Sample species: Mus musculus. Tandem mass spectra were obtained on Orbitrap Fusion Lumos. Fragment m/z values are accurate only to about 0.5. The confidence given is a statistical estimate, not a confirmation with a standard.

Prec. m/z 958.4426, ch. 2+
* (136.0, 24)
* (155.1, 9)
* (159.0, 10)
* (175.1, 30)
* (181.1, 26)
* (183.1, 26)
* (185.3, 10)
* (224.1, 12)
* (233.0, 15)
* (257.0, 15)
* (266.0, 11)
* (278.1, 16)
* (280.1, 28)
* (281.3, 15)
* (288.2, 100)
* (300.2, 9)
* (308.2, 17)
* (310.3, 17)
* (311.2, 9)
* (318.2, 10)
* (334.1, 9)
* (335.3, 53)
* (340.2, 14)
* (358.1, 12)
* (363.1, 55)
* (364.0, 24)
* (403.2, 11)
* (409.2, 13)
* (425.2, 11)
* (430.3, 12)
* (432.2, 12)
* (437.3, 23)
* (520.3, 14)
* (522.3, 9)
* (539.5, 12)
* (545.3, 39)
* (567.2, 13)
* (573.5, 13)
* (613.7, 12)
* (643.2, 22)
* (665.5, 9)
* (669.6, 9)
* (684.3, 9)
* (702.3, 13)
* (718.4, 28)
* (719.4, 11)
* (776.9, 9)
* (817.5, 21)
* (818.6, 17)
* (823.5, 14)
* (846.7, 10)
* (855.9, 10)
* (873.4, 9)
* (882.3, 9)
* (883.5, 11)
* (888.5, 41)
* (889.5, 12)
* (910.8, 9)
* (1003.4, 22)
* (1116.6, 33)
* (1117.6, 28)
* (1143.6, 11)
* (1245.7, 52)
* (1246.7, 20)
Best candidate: [-17.0265]-QAT[+79.9663]PPIELDAVWEDIR (0.99)
Modified residues: cyclisation to pyroglutamate on the N-terminus and phosphorylation on T3 | Chemical formula: C83H127N20O30P | Monoisotopic mass: 1914.8765 Da | Precursor mass error: -3.0 ppm | Cleavages seen: 11 of 15 | Species: Mus musculus
Peak annotations:
175.1: y1
288.2: y2
403.2: y3
718.4: y5
817.5: y6
888.5: y7
1003.4: y8
1116.6: y9
1245.7: y10
776.9: y13 2+
183.1: b2
266.0: b3-H3PO4
363.1: b4-H3PO4
702.3: b7-H3PO4
155.1: a2
643.2: a6
159.0: imm W
719.4: y5 isotope
889.5: y7 isotope
1117.6: y9 isotope
1246.7: y10 isotope